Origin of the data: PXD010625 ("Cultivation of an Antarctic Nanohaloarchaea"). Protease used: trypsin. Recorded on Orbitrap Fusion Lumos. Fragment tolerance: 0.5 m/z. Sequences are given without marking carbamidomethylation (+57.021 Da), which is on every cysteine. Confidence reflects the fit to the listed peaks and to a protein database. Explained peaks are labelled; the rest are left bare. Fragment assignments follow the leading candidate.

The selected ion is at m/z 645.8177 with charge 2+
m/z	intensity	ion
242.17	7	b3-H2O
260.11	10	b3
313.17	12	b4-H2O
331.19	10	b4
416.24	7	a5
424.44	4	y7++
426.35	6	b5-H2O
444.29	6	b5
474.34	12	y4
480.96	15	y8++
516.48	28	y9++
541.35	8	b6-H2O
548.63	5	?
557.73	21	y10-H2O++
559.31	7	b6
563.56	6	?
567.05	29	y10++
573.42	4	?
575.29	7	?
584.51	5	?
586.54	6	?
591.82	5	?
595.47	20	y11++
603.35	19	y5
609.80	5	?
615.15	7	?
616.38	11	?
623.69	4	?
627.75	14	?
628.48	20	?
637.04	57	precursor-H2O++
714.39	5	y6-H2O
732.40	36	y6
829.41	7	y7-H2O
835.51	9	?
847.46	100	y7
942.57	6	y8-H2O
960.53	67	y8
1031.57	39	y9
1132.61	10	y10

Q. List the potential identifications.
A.
1. TGTALDEEGKNR (99%)

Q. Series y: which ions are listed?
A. y4, y5, y6, y7, y8, y9, y10 and y11.